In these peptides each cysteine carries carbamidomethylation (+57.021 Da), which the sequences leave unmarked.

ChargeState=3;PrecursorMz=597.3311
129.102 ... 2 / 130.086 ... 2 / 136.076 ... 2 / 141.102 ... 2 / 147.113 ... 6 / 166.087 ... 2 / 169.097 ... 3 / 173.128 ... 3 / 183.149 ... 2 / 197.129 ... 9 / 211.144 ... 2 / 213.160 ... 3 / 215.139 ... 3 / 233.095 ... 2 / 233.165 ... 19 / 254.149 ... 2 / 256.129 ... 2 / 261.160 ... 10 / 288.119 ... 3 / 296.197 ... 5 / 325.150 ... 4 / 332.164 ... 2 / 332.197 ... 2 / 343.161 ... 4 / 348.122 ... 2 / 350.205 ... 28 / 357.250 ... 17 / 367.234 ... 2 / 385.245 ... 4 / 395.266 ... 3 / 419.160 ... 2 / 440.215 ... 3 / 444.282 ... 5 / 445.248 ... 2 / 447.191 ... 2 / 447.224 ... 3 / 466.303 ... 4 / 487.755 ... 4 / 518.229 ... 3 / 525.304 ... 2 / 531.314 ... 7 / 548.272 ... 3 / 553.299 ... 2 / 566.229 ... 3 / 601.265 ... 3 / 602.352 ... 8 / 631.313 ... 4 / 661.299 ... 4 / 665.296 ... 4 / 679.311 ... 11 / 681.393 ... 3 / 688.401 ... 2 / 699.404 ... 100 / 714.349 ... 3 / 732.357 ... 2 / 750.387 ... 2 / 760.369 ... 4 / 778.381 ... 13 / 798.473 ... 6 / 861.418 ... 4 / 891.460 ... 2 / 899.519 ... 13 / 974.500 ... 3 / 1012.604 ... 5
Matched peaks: 129.102 y1-18, 130.086 y1-17, 141.102 internal PA-28, 147.113 y1, 169.097 internal PA, 183.149 internal PI-28, 197.129 internal VP, 211.144 internal PI, 213.160 internal VI, 215.139 internal IT, 233.095 internal TM, 233.165 a2, 256.129 internal PAS, 261.160 b2, 288.119 internal ADT, 332.164 internal TMV, 332.197 b3, 343.161 internal PASS, 348.122 internal DTM, 350.205 y7(2+), 357.250 y3, 419.160 internal ADTM, 440.215 internal PASSP, 444.282 y4, 445.248 internal TMVI, 447.191 internal DTMV, 447.224 b4, 531.314 y5, 548.272 b5, 553.299 internal PASSPI, 602.352 y6, 661.299 b6-18, 679.311 b6, 681.393 y7-18, 699.404 y7, 750.387 a7, 760.369 b7-18, 778.381 b7, 798.473 y8, 891.460 b8, 899.519 y9, 974.500 b9-18, 1012.604 y10
Call: LFADTMVITVPASSPIK
ID confidence: 0.99
Competing matches: nothing close
Modified residues: none
Chemical formula: C82H136N18O24S
Theoretical neutral mass: 1788.9696 Da
Precursor mass error: +1.1 ppm
Bonds covered: 14 of 16
Species: Cupriavidus necator
Precursor neutral mass: 1788.971 Da
Residues whose order the peaks leave open: L1-F2, P15-I16

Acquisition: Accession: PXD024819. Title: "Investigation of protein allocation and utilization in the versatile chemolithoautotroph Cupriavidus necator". Biological source: Cupriavidus necator H16. Conditions of this sample: strain: H16 (DSM 428); genome: GCA_000009285.2; material: whole cells; setting: chemostat steady state; medium: minimal medium, ammonium limitation (fructose carbon source); dilution rate: 0.20 per hour. Digestion enzyme: trypsin. Note that the data were acquired on Q Exactive HF with HCD fragmentation.